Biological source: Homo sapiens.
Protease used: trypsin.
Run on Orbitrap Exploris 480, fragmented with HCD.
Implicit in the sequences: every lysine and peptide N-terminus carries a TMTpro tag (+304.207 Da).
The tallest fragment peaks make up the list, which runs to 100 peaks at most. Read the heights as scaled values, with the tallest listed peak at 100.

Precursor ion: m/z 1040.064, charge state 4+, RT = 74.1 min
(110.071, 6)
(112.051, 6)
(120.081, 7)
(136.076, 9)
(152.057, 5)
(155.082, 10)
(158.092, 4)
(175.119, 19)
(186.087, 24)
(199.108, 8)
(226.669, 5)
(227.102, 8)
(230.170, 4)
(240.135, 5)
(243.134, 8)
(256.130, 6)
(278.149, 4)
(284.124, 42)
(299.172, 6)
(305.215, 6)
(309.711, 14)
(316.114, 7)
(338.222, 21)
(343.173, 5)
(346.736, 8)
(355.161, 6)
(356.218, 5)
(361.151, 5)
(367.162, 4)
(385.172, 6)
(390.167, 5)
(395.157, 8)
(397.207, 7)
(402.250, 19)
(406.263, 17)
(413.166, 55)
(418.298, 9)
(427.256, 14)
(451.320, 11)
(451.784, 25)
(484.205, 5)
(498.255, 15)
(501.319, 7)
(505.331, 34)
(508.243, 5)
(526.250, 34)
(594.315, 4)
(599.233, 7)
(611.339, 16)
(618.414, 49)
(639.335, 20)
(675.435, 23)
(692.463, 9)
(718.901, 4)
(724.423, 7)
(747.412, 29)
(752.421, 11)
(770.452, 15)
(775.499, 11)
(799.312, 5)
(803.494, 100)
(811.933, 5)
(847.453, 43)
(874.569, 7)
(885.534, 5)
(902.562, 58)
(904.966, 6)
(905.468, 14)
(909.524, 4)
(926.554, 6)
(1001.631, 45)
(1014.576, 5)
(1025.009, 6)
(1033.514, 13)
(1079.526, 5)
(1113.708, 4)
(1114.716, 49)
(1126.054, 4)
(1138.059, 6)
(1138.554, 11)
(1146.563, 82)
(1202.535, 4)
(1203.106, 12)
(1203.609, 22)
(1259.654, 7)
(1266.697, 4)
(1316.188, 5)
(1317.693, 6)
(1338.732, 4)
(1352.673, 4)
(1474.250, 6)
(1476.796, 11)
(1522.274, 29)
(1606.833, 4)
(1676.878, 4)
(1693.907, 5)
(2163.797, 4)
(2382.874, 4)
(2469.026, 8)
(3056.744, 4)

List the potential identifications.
{"TVLGQVVLPGEELLLPEQEDAEGPGGAVERPLSLNAR": "99%"}

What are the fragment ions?
int. PG = 155.082, y1-NH3+ = 158.092, y1+ = 175.119, int. GQ = 186.087, int. PE-CO = 199.108, int. PE = 227.102, int. EL = 243.134, int. PGE = 284.124, int. LGQ = 299.172, cleaved tag = 305.215, int. GEE = 316.114, y3-NH3+ = 343.173, int. PEQ = 355.161, int. ELL = 356.218, int. LPGE = 397.207, b1+ = 406.263, int. PGEE = 413.166, int. PEQE = 484.205, b2+ = 505.331, int. PGEEL = 526.250, int. PEQED = 599.233, b3+ = 618.414, int. PGEELL = 639.335, b4+ = 675.435, y14++ = 718.901, y15++ = 747.412, y7+ = 770.452, a5+ = 775.499, b5+ = 803.494, y16++ = 811.933, y17++ = 847.453, a6+ = 874.569, b6-NH3+ = 885.534, b6+ = 902.562, y18++ = 904.966, y8-NH3+ = 909.524, y8+ = 926.554, b7+ = 1001.631, y20-NH3++ = 1025.009, y20++ = 1033.514, b8+ = 1114.716, y22-NH3++ = 1138.059, y22-NH3++ M+1 = 1138.554, y22++ = 1146.563, y23++ = 1203.106, y23++ M+1 = 1203.609, y24++ = 1259.654, y25++ = 1316.188, y15-NH3+ = 1476.796, y29++ = 1522.274, y17-NH3+ = 1676.878, y17+ = 1693.907

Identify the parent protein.
Exosome complex component RRP40 (EXOSC3, Q9NQT5), residues 22 to 58.

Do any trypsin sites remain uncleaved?
No missed sites.

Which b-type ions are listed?
b1, b2, b3, b4, b5, b6, b7 and b8.